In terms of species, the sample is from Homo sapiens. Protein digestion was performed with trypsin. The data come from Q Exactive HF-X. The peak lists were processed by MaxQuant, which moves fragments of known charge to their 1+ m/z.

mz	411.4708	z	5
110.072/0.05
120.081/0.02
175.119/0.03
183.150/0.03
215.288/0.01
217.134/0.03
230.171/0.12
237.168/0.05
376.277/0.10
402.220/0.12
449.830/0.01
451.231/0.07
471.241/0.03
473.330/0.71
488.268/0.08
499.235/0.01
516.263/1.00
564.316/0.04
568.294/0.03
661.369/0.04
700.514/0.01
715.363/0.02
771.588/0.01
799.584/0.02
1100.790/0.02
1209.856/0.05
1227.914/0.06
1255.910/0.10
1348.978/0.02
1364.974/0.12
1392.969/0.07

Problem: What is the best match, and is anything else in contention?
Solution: (+229.16)-IK(+229.16)VVK(+229.16)HPIFER
Chance of being right: 0.99

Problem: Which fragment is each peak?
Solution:
  110.072 Imm-H
  120.081 Imm-F
  175.119 y1
  230.171 whole tag
  449.830 b4++
  451.231 y3
  564.316 y4
  661.369 y5
  700.514 b2
  771.588 a3
  799.584 b3
  1227.914 a5
  1255.910 b5
  1364.974 a6
  1392.969 b6

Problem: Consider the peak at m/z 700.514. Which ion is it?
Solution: The ion b2 accounts for m/z 700.514: the first 2 residues (IK), charge 1+.